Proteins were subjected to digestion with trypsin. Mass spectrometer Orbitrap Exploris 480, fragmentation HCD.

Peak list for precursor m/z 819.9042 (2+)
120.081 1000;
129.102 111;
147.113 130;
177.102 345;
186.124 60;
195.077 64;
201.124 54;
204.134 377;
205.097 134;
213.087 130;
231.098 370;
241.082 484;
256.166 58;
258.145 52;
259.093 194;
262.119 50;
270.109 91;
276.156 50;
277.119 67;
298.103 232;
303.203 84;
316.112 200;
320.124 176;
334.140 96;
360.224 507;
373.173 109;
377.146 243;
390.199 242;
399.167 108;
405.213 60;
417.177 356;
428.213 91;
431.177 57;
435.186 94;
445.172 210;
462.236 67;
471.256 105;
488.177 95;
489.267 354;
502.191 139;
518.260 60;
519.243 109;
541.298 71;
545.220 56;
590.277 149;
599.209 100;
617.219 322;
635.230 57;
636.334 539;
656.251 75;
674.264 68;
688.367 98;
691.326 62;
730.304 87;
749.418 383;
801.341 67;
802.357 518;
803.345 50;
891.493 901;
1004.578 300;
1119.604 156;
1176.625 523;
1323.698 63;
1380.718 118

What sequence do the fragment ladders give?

A neutral mass of 1637.794 Da follows from the precursor at m/z 819.9042 with charge 2+.

y series | from C-terminus | start H2O + H+ (19.018):
y1 147.113: +128.095 = K
y2 204.134: +57.021 = G
y3 303.203: +99.069 = V
y4 360.224: +57.021 = G
y5 489.267: +129.043 = E
y6 636.334: +147.067 = F
y7 749.418: +113.084 = L/I
y9 891.493: +142.075 = possibly A + A
y10 1004.578: +113.085 = L/I
y11 1119.604: +115.026 = D
y12 1176.625: +57.021 = G
y13 1323.698: +147.073 = F
y14 1380.718: +57.020 = G
From the end of the y ladder to the whole peptide (MH+): 258.08 = possibly E + E

b ladder from the N-terminus, baseline proton = 1.007:
b2 259.093: +258.086 = possibly E + E
b3 316.112: +57.019 = G
b(n) 635.230: +319.118 = a gap, not read here

These singly charged ions give only part of the sequence: <258.086>GFGDL<142.075>LFEGVGK. L = Leu or Ile.

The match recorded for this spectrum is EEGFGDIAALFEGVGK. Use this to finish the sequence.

258.086: EE, 258.085 by calculation
142.075: AA, 142.074 by calculation
The whole peptide comes to 1637.794 Da, against 1637.794 measured.

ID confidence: 99%
Assignments: immonium F at 120.081; y1-H2O at 129.102; y1 at 147.113; internal-GF-CO at 177.102; y2-H2O at 186.124; y2 at 204.134; internal-GF at 205.097; a2 at 231.098; b2-H2O at 241.082; internal-IAA at 256.166; b2 at 259.093; internal-GFG at 262.119; internal-FE at 277.119; b3-H2O at 298.103; y3 at 303.203; b3 at 316.112; internal-FGD at 320.124; internal-EGF at 334.140; y4 at 360.224; internal-GFGD at 377.146; internal-LFE at 390.199; b4-H2O at 445.172; y5-H2O at 471.256; y5 at 489.267; b5-H2O at 502.191; b6-H2O at 617.219; b6 at 635.230; y6 at 636.334; b7-H2O at 730.304; y7 at 749.418; b8-H2O at 801.341; y9 at 891.493; y10 at 1004.578; y11 at 1119.604; y12 at 1176.625; y13 at 1323.698; y14 at 1380.718